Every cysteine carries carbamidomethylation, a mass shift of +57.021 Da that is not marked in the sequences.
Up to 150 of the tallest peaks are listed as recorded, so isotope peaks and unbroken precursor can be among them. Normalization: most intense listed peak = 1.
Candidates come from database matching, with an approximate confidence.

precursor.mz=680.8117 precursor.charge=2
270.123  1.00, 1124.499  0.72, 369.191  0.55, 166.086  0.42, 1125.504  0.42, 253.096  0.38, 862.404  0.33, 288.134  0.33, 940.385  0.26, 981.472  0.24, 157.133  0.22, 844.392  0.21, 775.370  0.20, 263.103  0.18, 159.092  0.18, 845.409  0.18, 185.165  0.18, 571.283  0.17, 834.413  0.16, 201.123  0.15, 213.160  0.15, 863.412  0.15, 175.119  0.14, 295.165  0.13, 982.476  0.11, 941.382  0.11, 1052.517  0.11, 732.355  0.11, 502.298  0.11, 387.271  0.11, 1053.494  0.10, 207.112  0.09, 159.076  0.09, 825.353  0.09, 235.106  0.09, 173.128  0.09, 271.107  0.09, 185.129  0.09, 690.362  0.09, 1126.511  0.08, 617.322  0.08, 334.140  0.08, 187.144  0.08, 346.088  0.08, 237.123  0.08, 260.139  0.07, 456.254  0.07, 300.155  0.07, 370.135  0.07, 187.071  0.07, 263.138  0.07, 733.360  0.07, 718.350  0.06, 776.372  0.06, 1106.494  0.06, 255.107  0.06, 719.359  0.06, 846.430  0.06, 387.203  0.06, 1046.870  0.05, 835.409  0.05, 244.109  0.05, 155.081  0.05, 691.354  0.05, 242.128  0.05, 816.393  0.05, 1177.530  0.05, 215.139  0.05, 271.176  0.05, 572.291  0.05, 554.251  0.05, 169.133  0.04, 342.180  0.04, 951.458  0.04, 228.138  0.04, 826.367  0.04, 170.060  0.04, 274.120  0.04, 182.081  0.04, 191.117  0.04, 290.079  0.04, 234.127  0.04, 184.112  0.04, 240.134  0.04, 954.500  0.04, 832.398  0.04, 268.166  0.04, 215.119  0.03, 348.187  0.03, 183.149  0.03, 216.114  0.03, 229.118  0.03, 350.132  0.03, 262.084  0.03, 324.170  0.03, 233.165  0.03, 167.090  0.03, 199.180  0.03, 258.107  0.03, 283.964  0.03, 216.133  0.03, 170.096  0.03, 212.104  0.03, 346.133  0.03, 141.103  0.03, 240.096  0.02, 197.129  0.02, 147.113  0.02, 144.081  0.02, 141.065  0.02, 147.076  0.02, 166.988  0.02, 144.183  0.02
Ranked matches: {"AIDRDFGSFDAF": "high"}
Modified residues: none
Chemical formula: C62H85N15O20
Calculated monoisotopic mass: 1359.6095 Da
Bond coverage: 9 of 11
Protein: Superoxide dismutase (MMYC01_204721, A0A175W7X9)
Protein's organism: Madurella mycetomatis
Peptide ends: one end was not made by the enzyme
Residues whose order the peaks leave open: A1-I2, F9-D10
Fragment matches: 157.133 = a2, 166.086 = y1, 167.090 = y1 iso1, 185.129 = b2, 237.123 = y2, 300.155 = b3, 334.140 = y3-H2O, 350.132 = int. SFD, 456.254 = b4, 554.251 = b5-NH3, 571.283 = b5, 572.291 = b5 iso1, 718.350 = b6, 775.370 = b7, 776.372 = b7 iso1, 834.413 = a8, 844.392 = b8-H2O, 862.404 = b8, 863.412 = b8 iso1, 1106.494 = b10-H2O, 1124.499 = b10, 1125.504 = b10 iso1, 1126.511 = b10 iso2, 1177.530 = b11-H2O

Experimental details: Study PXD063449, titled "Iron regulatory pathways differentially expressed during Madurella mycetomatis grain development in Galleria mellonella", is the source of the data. The material is from Madurella mycetomatis. The enzyme used for digestion was trypsin. Spectra were recorded on Q Exactive using HCD fragmentation.